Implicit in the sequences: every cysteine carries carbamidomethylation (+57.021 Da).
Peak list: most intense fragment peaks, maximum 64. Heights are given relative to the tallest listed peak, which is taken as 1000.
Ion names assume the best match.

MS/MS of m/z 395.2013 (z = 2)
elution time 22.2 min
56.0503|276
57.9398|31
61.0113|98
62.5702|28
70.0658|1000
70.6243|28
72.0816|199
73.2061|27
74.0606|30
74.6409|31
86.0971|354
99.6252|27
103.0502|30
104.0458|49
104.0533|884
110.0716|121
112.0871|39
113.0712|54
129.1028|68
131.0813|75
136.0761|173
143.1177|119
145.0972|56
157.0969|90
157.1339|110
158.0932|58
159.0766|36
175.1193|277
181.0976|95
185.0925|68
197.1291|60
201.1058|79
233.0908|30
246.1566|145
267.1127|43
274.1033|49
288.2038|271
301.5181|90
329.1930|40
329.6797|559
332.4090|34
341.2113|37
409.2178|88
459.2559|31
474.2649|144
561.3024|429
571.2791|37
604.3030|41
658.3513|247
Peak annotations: immonium P (70.0658), immonium L/I (86.0971), immonium M (104.0533), immonium R-NH3 (112.0871), PS-CO internal (157.0969), y1-NH3 (158.0932), y1 (175.1193), PS internal (185.0925), a2 (201.1058), SGE internal (274.1033), y2 (288.2038), y6 2+ (329.6797), y4 (474.2649), y5 (561.3024), y6 (658.3513)
ID: MPSGEIR
P(correct): 98%
Molecular formula: C32H56N10O11S
Precursor error: +3.8 ppm
Bond coverage: 5 of 6
From protein: Large ribosomal subunit protein uL2 (rplB, A0ABY6IB14)
Protein positions: 177-183
Organism: Streptomyces peucetius
Order not fixed by the main ion series: G4-E5

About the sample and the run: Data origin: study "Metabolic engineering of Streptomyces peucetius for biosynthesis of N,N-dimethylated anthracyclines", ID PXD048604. Organism: Streptomyces peucetius subsp. caesius. Proteins were subjected to digestion with trypsin. The instrument in this experiment was Q Exactive HF; ions were fragmented by HCD.